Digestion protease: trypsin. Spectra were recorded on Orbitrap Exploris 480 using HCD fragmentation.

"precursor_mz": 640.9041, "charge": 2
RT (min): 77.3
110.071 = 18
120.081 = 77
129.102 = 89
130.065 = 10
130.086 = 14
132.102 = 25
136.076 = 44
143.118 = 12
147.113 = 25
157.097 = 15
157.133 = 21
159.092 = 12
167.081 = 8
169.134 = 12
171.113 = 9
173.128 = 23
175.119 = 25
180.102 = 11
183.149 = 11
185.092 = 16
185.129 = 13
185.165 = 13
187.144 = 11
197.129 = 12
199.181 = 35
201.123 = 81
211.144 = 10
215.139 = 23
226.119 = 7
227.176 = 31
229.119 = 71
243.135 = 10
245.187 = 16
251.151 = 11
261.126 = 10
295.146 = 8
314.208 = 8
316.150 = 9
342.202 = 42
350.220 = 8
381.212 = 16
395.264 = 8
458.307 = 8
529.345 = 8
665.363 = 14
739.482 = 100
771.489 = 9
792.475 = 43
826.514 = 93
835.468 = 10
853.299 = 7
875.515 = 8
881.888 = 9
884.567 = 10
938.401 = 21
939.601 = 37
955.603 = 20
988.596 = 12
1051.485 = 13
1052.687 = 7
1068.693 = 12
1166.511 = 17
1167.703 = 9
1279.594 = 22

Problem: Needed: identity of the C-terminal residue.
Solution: Arginine, R.

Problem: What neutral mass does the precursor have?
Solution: Result 1279.794 Da; calc: (m/z − 1.00728) × 2.

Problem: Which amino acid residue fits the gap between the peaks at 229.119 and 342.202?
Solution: A gap of 113.083 fits leucine or isoleucine (L/I), residue mass 113.084.

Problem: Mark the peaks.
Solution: y1 (175.119), y4 (458.307), y5 (529.345), y7 (739.482), y8 (826.514), y9 (939.601), y10 (1052.687), y11 (1167.703), b2 (229.119), b3 (342.202), a2 (201.123), a3 (314.208), int. PLAI (395.264)

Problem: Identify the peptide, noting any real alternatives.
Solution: {"LDLLSPLAILGR": "fairly confident"}
Probable co-eluting peptide: IHVIDSLGASLGYGLLALAANRLVK, 4+, precursor 641.88. Ions: y1 (147.113), b2 (251.151), b3 (350.220), b6 (665.363), b8 (835.468), y8 (884.567), y9 (955.603), y10 (1068.693)